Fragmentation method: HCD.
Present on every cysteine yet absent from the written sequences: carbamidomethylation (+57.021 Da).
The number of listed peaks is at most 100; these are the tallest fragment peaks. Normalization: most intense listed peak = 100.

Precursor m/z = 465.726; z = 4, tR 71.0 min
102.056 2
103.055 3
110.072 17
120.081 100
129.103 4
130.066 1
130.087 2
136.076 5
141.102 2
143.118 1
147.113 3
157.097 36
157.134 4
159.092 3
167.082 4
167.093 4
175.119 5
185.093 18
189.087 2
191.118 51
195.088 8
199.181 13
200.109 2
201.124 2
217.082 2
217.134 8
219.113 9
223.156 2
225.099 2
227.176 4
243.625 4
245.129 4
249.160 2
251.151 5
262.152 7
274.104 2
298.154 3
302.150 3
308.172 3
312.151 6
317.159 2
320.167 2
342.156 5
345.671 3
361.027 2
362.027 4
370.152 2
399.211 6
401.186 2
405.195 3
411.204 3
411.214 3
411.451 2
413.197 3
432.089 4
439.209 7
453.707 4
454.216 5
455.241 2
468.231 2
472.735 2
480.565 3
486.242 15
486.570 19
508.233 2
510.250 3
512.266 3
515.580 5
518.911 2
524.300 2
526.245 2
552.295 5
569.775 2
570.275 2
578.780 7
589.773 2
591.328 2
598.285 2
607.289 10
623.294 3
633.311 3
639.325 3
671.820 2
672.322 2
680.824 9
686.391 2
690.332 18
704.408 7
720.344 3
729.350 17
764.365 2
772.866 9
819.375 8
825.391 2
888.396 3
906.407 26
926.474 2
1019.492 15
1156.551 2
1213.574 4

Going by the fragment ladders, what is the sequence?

The precursor ion (m/z 465.726, charge 4+) has a neutral mass of 1858.875 Da.

y series, read from the C-terminus, starting from water plus a proton (19.018):
y1 175.119: +156.101 = R
y2 262.152: +87.033 = S
y3 399.211: +137.059 = H
y4 486.242: +87.031 = S
y5 633.311: +147.069 = F
y6 690.332: +57.021 = G
y7 819.375: +129.043 = E
y8 906.407: +87.032 = S
y9 1019.492: +113.085 = L/I
y10 1156.551: +137.059 = H
y11 1213.574: +57.023 = G
The whole peptide (MH+) lies 646.31 above the last y ion, matching residues left unassigned

The steps fix [gap 646.31]GHLSEGFSHSR, where a mass stands for residues that they leave open. Mass does not tell L from I, so L stands for either.

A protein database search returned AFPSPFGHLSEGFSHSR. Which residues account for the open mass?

The gap of 646.31 is AFPSPF, calculated 646.311.
Whole peptide: calculated 1858.875 Da, measured 1858.875.

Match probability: 99%
Explained peaks: {"102.056": "E immonium", "110.072": "H immonium", "120.081": "F immonium", "157.097": "int. PS-28", "167.082": "int. PS-18", "167.093": "int. GH-28", "175.119": "y1", "185.093": "int. PS", "189.087": "int. SE-28", "191.118": "a2", "195.088": "int. GH", "200.109": "y3^2+", "201.124": "int. LS", "217.082": "int. SE", "217.134": "int. FP-28", "219.113": "b2", "223.156": "int. HL-28", "225.099": "int. SH", "243.625": "y4^2+", "245.129": "int. FP", "251.151": "int. HL", "262.152": "y2", "274.104": "int. SEG", "298.154": "b3-18", "302.150": "int. PFG", "308.172": "int. GHL", "317.159": "y5^2+", "342.156": "int. FGH", "345.671": "y6^2+", "399.211": "y3", "401.186": "y7-18^2+", "405.195": "y11^3+", "439.209": "int. PFGH", "453.707": "y8^2+", "454.216": "y12^3+", "455.241": "int. FGHL", "468.231": "y4-18", "486.242": "y4", "486.570": "y13^3+", "510.250": "y9^2+", "515.580": "y14^3+", "552.295": "int. PFGHL", "569.775": "y10-18^2+", "570.275": "y10-18^2+ M+1", "578.780": "y10^2+", "598.285": "y11-18^2+", "607.289": "y11^2+", "623.294": "int. PSPFGH", "633.311": "y5", "639.325": "int. PFGHLS", "671.820": "y12-18^2+", "672.322": "y6-18", "680.824": "y12^2+", "690.332": "y6", "720.344": "y13-18^2+", "729.350": "y13^2+", "772.866": "y14^2+", "819.375": "y7", "888.396": "y8-18", "906.407": "y8", "1019.492": "y9", "1156.551": "y10", "1213.574": "y11"}